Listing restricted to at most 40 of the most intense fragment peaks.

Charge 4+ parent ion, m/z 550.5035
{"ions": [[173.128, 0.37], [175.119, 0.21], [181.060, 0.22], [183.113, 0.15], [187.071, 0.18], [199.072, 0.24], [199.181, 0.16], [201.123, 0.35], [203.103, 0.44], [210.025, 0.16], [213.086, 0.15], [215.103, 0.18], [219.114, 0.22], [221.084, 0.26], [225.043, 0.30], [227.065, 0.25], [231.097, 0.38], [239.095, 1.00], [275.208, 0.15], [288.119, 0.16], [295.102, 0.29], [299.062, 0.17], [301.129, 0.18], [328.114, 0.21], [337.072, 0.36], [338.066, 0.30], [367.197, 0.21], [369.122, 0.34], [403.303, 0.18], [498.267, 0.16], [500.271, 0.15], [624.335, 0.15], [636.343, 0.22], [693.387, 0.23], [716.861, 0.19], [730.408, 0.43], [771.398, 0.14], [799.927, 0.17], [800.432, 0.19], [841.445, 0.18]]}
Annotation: 367.197 is y3 +YGK | 624.335 is y5 +EK | 771.398 is y6 +F | 716.861 is y11++ | 227.065 is b2-H2O | 328.114 is b3-H2O
Putative IDs:
1. EDTEEYNLRDYFEKYGK: probable, 90%
Chemical formula: C98H139N23O35 | Monoisotopic mass: 2197.9804 Da | Mass error: +2.0 ppm | Bond coverage: 4 of 16 | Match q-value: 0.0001 | Protein: Heterogeneous nuclear ribonucleoprotein A3 (HNRNPA3, P51991) | Residues: 135-151 | Protein's organism: Homo sapiens | Order not shown by the fragments: E1-Y6, N7-Y11, E13-K14, Y15-K17

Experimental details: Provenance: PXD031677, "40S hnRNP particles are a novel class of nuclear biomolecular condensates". This one is from Homo sapiens. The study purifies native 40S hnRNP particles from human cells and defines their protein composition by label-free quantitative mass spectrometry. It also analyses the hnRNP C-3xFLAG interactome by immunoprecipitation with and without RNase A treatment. Digestion enzyme: trypsin.